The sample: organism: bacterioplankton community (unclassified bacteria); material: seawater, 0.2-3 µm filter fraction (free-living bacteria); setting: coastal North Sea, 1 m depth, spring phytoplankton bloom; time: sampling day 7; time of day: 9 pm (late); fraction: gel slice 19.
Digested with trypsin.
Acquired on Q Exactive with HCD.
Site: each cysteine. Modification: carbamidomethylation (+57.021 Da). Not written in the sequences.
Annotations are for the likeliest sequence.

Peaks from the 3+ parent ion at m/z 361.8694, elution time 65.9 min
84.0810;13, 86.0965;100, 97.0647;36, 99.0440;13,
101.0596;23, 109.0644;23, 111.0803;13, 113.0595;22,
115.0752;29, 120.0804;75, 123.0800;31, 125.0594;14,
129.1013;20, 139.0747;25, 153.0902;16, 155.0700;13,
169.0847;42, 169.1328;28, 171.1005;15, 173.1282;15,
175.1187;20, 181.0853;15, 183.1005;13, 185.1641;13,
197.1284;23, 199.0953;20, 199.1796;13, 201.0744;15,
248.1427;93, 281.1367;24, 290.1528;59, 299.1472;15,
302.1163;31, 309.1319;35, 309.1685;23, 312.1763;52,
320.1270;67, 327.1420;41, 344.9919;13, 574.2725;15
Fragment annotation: y(1) (175.12); y(2) (312.18); y(4) (574.27); b(2) (197.13); a(2) (169.13); imm L/I (86.10); imm F (120.08)
Shortlist:
#1 PVITVFDHR (prob. 40%)